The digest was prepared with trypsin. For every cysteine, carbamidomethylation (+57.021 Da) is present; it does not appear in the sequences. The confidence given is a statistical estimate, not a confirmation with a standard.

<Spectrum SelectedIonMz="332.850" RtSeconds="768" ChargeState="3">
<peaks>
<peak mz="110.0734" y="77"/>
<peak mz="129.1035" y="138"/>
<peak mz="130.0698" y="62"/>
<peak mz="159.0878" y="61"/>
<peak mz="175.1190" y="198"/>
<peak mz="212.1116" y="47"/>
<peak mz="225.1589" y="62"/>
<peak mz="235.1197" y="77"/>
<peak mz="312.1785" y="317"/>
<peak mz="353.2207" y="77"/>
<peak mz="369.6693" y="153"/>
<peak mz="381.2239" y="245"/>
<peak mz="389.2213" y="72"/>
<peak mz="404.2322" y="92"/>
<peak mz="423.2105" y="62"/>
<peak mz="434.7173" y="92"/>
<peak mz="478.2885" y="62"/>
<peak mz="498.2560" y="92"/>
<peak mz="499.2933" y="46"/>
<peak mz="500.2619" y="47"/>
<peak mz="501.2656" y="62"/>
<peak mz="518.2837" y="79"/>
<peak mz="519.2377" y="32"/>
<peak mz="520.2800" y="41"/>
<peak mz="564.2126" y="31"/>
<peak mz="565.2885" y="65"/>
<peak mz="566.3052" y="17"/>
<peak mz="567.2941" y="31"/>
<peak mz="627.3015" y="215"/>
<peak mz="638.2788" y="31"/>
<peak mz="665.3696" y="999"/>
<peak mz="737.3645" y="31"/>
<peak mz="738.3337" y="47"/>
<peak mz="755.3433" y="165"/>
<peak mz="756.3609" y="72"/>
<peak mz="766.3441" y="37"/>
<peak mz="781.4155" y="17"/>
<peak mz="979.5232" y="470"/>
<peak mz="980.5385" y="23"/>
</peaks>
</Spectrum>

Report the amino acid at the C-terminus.
Arginine, R.

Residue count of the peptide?
Residues: 7.

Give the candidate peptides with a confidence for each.
KIQEWHR
Confidence: 99%

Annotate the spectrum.
312.1785: y2
627.3015: y4
175.1190: y1
369.6693: y5-NH3 2+
434.7173: y6 2+
498.2560: y3
110.0734: imm. H
353.2207: b3-NH3
225.1589: b2-NH3
738.3337: y5-NH3
499.2933: b4

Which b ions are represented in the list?
b4.